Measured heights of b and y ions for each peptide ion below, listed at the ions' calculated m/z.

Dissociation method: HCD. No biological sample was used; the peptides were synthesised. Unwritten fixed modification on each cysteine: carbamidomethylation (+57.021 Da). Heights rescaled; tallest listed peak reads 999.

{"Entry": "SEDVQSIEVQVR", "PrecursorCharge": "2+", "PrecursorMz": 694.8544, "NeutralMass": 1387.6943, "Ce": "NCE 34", "m_z": [175.119,217.082,274.187,332.109,402.246,431.177,501.314,630.357,651.338,743.441,830.473,958.532,1057.600,1172.627], "abundance": [452,375,60,999,138,100,193,433,99,293,926,843,136,219], "annotation": ["y1","b2","y2","b3","y3","b4","y4","y5","y11^2","y6","y7","y8","y9","y10"]}

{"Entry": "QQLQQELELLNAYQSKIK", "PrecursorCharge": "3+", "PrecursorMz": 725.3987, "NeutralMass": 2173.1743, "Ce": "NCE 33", "m_z": [147.113,257.124,260.197,370.208,388.292,475.324,476.267,498.267,532.809,589.351,603.382,626.326,653.872,710.414,755.368,766.446,774.935,837.483,838.965,868.452,902.994,951.526,997.495,1064.610,1110.579,1177.694,1306.737,1419.821], "abundance": [260,310,250,260,110,260,120,160,100,70,240,110,40,90,290,579,100,450,70,120,40,999,240,460,80,230,130,30], "annotation": ["y1","b2","y2","b3","y3","y4","y8^2","b4","y9^2","y10^2","y5","b5","y11^2","y12^2","b6","y6","y13^2","y7","y14^2","b7","y15^2","y8","b8","y9","b9","y10","y11","y12"]}

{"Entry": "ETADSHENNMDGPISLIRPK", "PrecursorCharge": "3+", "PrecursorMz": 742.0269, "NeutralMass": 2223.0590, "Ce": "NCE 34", "m_z": [147.113,231.098,244.166,400.267,462.305,490.816,513.351,626.435,651.239,713.467,826.551,884.338,923.604,980.625,998.381,1095.652,1244.448,1301.470], "abundance": [159,55,140,179,103,83,297,203,50,999,269,54,196,328,132,234,95,175], "annotation": ["y1","b2","y2","y3","y8^2","y9^2","y4","y5","b12^2","y6","y7","b8","y8","y9","b9","y10","b11","b12"]}

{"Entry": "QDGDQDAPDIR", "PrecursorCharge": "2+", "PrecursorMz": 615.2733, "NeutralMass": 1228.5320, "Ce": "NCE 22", "m_z": [175.119,244.093,288.203,301.114,403.230,407.706,416.141,465.220,500.283,544.200,551.244,571.320,659.227,686.347,730.264,814.405,929.432,942.344,986.454,1055.428,1101.481], "abundance": [130,230,749,40,60,70,190,20,999,40,20,390,70,420,110,130,40,230,200,10,50], "annotation": ["y1","b2","y2","b3","y3","y7^2","b4","y8^2","y4","b5","y10^2","y5","b6","y6","b7","y7","y8","b9","y9","b10","y10"]}

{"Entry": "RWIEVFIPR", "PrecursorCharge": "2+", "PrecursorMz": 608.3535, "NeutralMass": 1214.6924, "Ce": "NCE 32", "m_z": [175.119,272.172,385.256,416.229,532.324,585.314,631.393,684.383,760.435,831.451,873.519,944.535,1041.588,1059.599], "abundance": [686,545,101,61,71,404,434,444,313,706,424,908,202,999], "annotation": ["y1","y2","y3","b6^2","y4","b4","y5","b5","y6","b6","y7","b7","b8","y8"]}

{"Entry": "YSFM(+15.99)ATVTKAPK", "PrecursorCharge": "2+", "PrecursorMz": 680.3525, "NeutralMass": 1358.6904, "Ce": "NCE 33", "m_z": [147.113,244.166,251.103,315.203,398.171,443.298,481.771,544.345,545.206,555.305,598.821,643.414,744.461,815.499,962.534,1109.602,1116.539,1196.634], "abundance": [160,999,270,310,140,140,120,310,110,290,220,220,490,839,250,80,110,40], "annotation": ["y1","y2","b2","y3","b3","y4","y9^2","y5","b4","y10^2","y11^2","y6","y7","y8","y9","y10","b10","y11"]}

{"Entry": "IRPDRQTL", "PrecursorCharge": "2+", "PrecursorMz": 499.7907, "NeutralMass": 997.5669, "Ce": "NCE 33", "m_z": [132.102,233.150,270.192,319.690,365.198,383.720,434.243,443.249,482.272,517.309,638.373,729.389], "abundance": [42,42,125,83,62,42,42,999,166,146,42,666], "annotation": ["y1","y2","b2","b5^2","y6^2","b6^2","b7^2","y7^2","b4","y4","b5","y6"]}

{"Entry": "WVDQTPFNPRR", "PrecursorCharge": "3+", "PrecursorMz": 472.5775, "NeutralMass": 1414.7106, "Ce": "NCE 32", "m_z": [175.119,286.155,345.196,393.722,401.182,428.273,444.246,508.275,542.316,565.789,615.323,689.384,786.437,887.485], "abundance": [180,40,10,320,10,40,140,679,20,999,649,20,100,20], "annotation": ["y1","b2","y5^2","y6^2","b3","y3","y7^2","y8^2","y4","y9^2","y10^2","y5","y6","y7"]}